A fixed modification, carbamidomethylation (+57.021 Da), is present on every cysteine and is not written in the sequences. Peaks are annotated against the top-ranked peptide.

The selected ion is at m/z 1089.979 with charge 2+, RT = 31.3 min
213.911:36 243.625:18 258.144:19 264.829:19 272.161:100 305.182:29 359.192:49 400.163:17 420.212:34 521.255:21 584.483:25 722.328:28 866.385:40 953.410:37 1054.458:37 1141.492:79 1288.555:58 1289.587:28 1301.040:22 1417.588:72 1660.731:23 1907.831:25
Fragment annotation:
mz,ion
305.182,y(3) +TGK
420.212,y(4) +D
521.255,y(5) +T
722.328,y(7) +SN
866.385,y(9) +GS
953.410,y(10) +S
1054.458,y(11) +T
1141.492,y(12) +S
1288.555,y(13) +F
1417.588,y(14) +E
1660.731,y(17) +SGV
272.161,b(2) +TK[Acetyl]
359.192,b(3) +S
258.144,internal-K[Acetyl]S
Rank 1: TK[Acetyl]SCSGVEFSTSGSSNTDTGK (confidence 99%)
Modifications: acetylation on K2
Molecular formula: C86H139N25O39S
Theoretical neutral mass: 2177.9383 Da
Explained intensity: 77%
Backbone bonds with an ion: 13 of 20
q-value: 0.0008
Neutral mass: 2177.943 Da
Order taken from the database: T1-K2, S5-V7, G13-S14, S15-N16, T19-K21

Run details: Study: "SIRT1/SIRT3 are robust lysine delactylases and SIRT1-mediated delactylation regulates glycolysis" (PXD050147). Source organism: Homo sapiens. Conditions of this sample: strain: HepG2; material: cells; health: hepatoblastoma; genotype: wild type; extract: lysine acetylation peptide enrichment (pan anti-Kac). Digestion enzyme: trypsin. Instrument and fragmentation method: Q Exactive HF, HCD.